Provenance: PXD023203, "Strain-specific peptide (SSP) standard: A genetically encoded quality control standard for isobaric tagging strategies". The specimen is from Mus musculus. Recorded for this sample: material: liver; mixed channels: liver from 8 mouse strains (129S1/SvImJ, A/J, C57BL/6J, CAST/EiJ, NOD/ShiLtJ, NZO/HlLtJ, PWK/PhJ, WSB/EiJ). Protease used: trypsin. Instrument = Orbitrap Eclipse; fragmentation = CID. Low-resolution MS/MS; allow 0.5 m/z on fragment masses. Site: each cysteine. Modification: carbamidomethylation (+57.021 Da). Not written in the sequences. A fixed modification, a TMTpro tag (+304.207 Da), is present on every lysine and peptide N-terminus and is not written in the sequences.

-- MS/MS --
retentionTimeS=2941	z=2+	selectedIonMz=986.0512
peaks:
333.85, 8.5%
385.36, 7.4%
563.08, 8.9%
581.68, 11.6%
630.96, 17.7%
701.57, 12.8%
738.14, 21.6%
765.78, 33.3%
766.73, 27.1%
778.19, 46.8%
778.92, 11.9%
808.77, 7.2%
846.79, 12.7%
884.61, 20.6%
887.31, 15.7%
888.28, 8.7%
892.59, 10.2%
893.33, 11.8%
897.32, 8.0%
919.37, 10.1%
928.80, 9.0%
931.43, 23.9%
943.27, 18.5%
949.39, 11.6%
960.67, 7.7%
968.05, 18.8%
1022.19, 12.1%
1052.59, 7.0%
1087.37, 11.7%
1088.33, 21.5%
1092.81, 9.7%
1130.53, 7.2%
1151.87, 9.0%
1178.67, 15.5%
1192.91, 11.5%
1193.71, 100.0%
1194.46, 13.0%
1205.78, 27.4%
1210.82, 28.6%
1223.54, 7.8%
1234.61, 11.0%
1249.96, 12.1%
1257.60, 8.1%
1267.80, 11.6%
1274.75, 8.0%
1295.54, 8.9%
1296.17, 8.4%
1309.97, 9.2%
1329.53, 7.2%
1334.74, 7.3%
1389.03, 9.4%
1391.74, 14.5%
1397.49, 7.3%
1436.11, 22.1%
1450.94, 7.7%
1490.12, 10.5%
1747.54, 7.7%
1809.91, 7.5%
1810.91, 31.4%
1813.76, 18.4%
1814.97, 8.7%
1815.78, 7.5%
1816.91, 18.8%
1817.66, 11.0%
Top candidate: KFPPDGSAPYGAR (fairly confident)
Elemental formula: C78[13C]14H141N19[15N]4O24
Mass error: +0.4 ppm
Intensity explained: 24%
Bond coverage: 5 of 12
From protein: Fructose-1,6-bisphosphatase 1 (Fbp1, Q9QXD6)
Residues: 232-244
Order not fixed by the main ion series: G6-A8, P9-R13
Assigned peaks: 563.08 (y5); 778.19 (y8); 884.61 (b2); 893.33 (y9); 1087.37 (y11); 1193.71 (b5); 1234.61 (y12); 1391.74 (b8-NH3)